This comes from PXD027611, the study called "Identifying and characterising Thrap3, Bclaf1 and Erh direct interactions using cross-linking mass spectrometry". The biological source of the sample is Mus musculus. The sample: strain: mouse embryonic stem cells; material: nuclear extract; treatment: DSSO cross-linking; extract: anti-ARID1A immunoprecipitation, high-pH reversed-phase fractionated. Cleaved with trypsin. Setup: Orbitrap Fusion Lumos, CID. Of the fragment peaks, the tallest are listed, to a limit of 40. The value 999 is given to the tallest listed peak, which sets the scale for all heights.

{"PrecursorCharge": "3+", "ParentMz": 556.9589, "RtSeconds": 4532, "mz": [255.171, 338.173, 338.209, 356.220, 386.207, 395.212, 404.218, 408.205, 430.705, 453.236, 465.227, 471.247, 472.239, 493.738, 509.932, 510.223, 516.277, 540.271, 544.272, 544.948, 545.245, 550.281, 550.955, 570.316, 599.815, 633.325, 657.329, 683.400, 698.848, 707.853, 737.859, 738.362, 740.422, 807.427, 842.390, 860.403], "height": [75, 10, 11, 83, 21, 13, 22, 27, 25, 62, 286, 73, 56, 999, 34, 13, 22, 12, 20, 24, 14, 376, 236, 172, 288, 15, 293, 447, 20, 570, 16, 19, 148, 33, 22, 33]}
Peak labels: 408.205 is y(6) 2+ | 465.227 is y(7) 2+ | 493.738 is y(8) 2+ | 550.281 is y(9) 2+ | 599.815 is y(10) 2+ | 657.329 is y(11) 2+ | 707.853 is y(12) 2+ | 472.239 is y(12) 3+ | 509.932 is y(13) 3+ | 255.171 is b(2) | 356.220 is b(3) | 471.247 is b(4) | 570.316 is b(5) | 683.400 is b(6) | 740.422 is b(7) | 698.848 is y(12)-H2O 2+ | 338.209 is b(3)-H2O | 453.236 is b(4)-H2O | 550.955 is parent-H2O 3+
Top candidate: [Formyl]-IITDVIGNPEEERR 90%
Modified residues: formylation on the N-terminus
Precursor mass error: +4.2 ppm
Matched intensity: 93%
Cleavages seen: 8 of 13
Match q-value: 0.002
From protein: SWI/SNF-related matrix-associated actin-dependent regulator of chromatin subfamily D member 2 (Smarcd2, Q99JR8)
Protein's organism: Mus musculus